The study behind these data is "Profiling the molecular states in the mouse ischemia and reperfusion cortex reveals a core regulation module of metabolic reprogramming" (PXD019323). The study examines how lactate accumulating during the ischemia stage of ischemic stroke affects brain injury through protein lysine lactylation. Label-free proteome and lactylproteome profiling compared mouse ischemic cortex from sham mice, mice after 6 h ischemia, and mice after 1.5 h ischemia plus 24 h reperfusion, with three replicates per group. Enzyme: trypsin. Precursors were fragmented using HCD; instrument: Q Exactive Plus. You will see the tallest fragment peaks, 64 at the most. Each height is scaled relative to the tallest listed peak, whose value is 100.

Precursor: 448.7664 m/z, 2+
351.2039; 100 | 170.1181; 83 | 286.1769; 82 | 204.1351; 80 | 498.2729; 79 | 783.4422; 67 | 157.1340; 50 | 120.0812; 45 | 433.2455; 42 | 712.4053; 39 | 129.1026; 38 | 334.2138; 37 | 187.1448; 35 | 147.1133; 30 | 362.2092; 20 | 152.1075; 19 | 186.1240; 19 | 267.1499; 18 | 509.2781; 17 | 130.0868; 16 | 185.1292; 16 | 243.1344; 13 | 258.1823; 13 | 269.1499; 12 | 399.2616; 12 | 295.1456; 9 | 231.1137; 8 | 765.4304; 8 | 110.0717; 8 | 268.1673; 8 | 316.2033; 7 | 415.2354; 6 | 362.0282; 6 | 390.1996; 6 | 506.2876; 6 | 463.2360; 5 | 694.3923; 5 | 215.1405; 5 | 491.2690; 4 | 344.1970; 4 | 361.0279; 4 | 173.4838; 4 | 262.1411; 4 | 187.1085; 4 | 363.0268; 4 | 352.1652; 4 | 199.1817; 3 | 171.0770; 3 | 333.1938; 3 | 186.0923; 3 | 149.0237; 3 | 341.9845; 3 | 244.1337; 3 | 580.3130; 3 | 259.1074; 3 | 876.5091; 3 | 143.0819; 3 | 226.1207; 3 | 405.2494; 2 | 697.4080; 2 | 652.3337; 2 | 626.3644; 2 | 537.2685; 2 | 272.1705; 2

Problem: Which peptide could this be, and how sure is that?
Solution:
#1 IAK(hib)FFGK | 90%

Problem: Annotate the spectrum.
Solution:
* 120.08 = imm(F)
* 129.10 = y1-H2O
* 130.09 = y1-NH3
* 147.11 = y1
* 157.13 = a2
* 185.13 = b2
* 186.12 = y2-H2O
* 187.11 = y2-NH3
* 204.14 = y2
* 258.18 = int(AK(hib)-CO)
* 267.15 = int(FF-CO)
* 286.18 = int(AK(hib))
* 295.15 = int(FF)
* 333.19 = y3-H2O
* 334.21 = int(K(hib)F-CO)
* 351.20 = y3
* 352.17 = int(FFG)
* 362.21 = int(K(hib)F)
* 399.26 = b3
* 433.25 = int(AK(hib)F)
* 498.27 = y4
* 509.28 = int(K(hib)FF)
* 580.31 = int(AK(hib)FF)
* 712.41 = y5
* 783.44 = y6

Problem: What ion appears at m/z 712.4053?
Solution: m/z 712.4053 is assigned as y5, that is, the last 5 residues (KFFGK), charge 1+.

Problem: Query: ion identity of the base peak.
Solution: m/z 351.2039 is y3: the last 3 residues (FGK), charge 1+.